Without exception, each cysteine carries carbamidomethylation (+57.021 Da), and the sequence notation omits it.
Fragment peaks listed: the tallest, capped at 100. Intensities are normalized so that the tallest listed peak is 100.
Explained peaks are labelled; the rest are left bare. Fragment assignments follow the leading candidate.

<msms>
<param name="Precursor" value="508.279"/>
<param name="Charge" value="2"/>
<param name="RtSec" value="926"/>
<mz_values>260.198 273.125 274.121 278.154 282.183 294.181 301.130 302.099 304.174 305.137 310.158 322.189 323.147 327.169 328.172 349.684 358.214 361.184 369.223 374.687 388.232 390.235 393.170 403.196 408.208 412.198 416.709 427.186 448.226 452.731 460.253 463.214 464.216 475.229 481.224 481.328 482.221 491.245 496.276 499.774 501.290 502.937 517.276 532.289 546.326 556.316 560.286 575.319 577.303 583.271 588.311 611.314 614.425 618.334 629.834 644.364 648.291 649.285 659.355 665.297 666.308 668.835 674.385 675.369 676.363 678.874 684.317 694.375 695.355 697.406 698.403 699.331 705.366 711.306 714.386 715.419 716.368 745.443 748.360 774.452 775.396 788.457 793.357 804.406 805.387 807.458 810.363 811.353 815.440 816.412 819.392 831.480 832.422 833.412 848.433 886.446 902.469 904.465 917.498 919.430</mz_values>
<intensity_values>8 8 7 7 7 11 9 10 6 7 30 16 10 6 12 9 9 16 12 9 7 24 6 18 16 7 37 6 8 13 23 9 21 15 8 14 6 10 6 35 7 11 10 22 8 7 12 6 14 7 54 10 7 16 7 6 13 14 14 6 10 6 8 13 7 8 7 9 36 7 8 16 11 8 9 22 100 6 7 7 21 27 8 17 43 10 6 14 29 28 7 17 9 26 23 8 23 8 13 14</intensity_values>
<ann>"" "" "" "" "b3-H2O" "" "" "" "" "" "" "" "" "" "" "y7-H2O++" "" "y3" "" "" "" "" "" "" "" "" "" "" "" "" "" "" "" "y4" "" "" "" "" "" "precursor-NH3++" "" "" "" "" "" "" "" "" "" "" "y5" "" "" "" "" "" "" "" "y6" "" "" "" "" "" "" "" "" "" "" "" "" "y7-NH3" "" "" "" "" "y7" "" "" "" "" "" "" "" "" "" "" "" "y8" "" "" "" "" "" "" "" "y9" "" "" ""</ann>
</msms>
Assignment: LSVGAINDAR 0.99
Calculated mass: 1014.5458 Da
Share of listed intensity explained: 23%
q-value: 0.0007

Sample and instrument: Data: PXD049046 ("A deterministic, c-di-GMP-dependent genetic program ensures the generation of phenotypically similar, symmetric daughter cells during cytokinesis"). The sample was obtained from Myxococcus xanthus. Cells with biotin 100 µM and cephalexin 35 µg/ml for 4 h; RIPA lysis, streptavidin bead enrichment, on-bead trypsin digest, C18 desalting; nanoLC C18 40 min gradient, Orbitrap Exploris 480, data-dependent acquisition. Sample conditions: material: cells; treatment: biotin 100 µM and cephalexin 35 µg/ml; time: 4 h; medium: 1% CTT liquid medium; extract: streptavidin enrichment of biotinylated proteins, on-bead tryptic digest. enzyme=trypsin. Fragmentation by HCD; spectra measured on Orbitrap Exploris 480.